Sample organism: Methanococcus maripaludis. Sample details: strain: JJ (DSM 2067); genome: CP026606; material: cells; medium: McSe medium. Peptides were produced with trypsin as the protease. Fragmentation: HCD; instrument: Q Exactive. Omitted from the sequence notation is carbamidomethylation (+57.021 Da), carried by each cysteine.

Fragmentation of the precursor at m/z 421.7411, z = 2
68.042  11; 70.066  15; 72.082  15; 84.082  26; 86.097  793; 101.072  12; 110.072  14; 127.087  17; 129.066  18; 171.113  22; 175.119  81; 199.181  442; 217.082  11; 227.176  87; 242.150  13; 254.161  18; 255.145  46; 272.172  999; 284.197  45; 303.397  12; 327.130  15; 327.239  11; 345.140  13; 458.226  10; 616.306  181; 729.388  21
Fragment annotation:
- 175.119: y1
- 272.172: y2
- 616.306: y6
- 729.388: y7
- 227.176: b2
- 284.197: b3
- 254.161: y2-H2O
- 255.145: y2-NH3
- 199.181: a2
- 101.072: int(GA-CO)
- 129.066: int(GA)
- 171.113: int(LG)
- 217.082: int(TD)
- 242.150: int(LGA)
- 345.140: int(GATD)
- 70.066: imm(P)
- 86.097: imm(L/I)
Sequences that fit:
  LLGATDPR [99%]
Modified residues: none; Elemental formula: C36H63N11O12; Calculated mass: 841.4658 Da; Explained intensity: 96%; Residues the ladder does not order: A4-D6